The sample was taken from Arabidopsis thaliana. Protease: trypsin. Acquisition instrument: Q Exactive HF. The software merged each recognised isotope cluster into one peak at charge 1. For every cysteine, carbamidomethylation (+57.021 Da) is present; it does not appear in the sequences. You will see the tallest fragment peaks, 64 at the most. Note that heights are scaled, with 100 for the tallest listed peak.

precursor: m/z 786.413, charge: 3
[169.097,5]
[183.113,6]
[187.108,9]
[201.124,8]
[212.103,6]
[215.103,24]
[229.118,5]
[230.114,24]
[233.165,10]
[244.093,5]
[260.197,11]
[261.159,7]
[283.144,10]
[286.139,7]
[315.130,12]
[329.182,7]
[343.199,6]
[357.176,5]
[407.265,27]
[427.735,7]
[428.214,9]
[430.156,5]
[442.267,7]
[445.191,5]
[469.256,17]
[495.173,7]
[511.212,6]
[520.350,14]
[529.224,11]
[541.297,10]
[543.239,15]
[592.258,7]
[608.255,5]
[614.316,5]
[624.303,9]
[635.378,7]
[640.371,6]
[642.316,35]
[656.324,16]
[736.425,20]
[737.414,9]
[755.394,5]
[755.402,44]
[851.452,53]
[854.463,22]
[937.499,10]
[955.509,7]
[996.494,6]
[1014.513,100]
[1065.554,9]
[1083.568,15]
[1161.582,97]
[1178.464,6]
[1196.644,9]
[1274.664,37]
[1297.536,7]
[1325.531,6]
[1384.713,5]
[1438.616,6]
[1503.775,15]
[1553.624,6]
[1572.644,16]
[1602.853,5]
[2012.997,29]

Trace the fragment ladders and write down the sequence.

Precursor m/z 786.413 at 3+ works out to 2356.217 Da neutral mass.

y ladder, read from the C-terminal end, beginning with water plus a proton (19.018):
y2 260.197: +241.179 = a mass that would fit K + L/I
y3 407.265: +147.068 = F
y4 520.350: +113.085 = L/I
y5 635.378: +115.028 = D
y6 736.425: +101.047 = T
y7 851.452: +115.027 = D
y8 1014.513: +163.061 = Y
y9 1161.582: +147.069 = F
y10 1274.664: +113.082 = L/I
y12 1503.775: +229.111 = a mass that would fit Q + T
y13 1602.853: +99.078 = V
Beyond the last y ion, up to the whole peptide (MH+): 754.37 = an open gap

b ladder as read from the N-terminus, with a proton (1.007) as the base:
b2 215.103: +214.096 = a mass that would fit D + V
b3 286.139: +71.036 = A
b? 529.224: +243.085 = a mass that would fit D + Q, or E + N, or G + W
b? 642.316: +113.092 = L/I
b? 755.394: +113.078 = L/I
b? 854.463: +99.069 = V
b? 955.509: +101.046 = T
b? 1083.568: +128.059 = Q
b? 1196.644: +113.076 = L/I

These singly charged ions give only part of the sequence: [214.096 Da]A[243.085 Da]LLVTQLFYDTDLF[241.179 Da]. Read L as L or I.

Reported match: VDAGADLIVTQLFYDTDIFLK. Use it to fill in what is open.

214.096: VD, 214.095 by calculation
243.085: GAD, 243.086 by calculation
241.179: LK, 241.179 by calculation
Total: 2356.220 Da calculated, 2356.217 Da from the precursor.

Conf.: 99%
Peak assignments: 183.113 internal-VT-H2O, 187.108 a2, 201.124 internal-VT, 212.103 internal-TQ-H2O, 215.103 b2, 229.118 internal-DL, 230.114 internal-TQ, 233.165 internal-LF-CO, 244.093 internal-DAG, 260.197 y2, 261.159 internal-LF, 286.139 b3, 315.130 internal-DAGA, 329.182 internal-VTQ, 343.199 internal-TQL, 357.176 internal-GADL, 407.265 y3, 442.267 internal-IVTQ, 445.191 internal-DTDI, 495.173 internal-YDTD, 511.212 b6-H2O, 520.350 y4, 529.224 b6, 614.316 a7, 624.303 b7-H2O, 635.378 y5, 642.316 b7, 736.425 y6, 755.394 b8, 851.452 y7, 854.463 b9, 937.499 b10-H2O, 955.509 b10, 1014.513 y8, 1065.554 b11-H2O, 1083.568 b11, 1161.582 y9, 1196.644 b12, 1274.664 y10, 1384.713 y11-H2O, 1503.775 y12, 1602.853 y13